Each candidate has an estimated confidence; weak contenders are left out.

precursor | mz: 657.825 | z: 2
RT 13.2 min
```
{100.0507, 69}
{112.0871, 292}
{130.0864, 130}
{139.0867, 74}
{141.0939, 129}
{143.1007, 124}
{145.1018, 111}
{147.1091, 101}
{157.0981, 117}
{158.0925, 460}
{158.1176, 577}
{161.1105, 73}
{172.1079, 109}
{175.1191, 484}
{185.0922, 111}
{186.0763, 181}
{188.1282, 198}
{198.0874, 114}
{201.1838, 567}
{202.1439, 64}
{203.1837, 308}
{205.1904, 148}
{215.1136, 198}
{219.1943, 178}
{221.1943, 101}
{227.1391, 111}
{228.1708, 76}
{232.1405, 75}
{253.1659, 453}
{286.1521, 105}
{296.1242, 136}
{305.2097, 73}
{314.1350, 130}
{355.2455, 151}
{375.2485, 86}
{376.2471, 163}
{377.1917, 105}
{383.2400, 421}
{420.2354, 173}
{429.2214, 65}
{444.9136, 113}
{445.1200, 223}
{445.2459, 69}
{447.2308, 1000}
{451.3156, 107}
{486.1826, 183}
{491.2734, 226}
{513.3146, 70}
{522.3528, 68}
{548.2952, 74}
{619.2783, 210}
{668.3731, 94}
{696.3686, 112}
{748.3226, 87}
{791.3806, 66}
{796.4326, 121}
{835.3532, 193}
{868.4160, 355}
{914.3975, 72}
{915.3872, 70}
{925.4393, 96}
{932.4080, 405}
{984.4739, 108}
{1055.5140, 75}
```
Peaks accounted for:
- 175.12: y1 +R
- 232.14: y2 +G
- 447.23: y5 +GSA
- 619.28: y7 +GD
- 748.32: y8 +E
- 835.35: y9 +S
- 932.41: y10 +P
- 227.14: b2 +[+42.0106]-AL
- 383.24: b3 +R
- 696.37: b6 +PSE
- 868.42: b8 +GD
- 925.44: b9 +G
- 158.09: y1-NH3
- 215.11: y2-NH3
- 286.15: y3-NH3
- 429.22: y5-H2O
- 914.40: y10-H2O
- 915.39: y10-NH3
- 355.25: a3
- 668.37: a6
- 157.10: internal PS-CO
- 185.09: internal PS
- 296.12: internal PSE-H2O
- 314.14: internal PSE
- 486.18: internal PSEGD
- 112.09: imm. R-NH3
Peptide: [+42.0106]-ALRPSEGDGSAGR (confident, 99%)
Mods: acetylation on the N-terminus
Formula: C52H87N19O21
Theoretical neutral mass: 1313.6324 Da
Cleavages seen: 9 of 12
Neutral mass: 1313.635 Da
Residues whose order the peaks leave open: A1-L2, G7-D8, S10-A11

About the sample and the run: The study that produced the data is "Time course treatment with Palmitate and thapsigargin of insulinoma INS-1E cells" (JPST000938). This sample is of Rattus rattus origin. The protease here was trypsin. Spectra from LTQ Orbitrap Velos, fragmentation method HCD.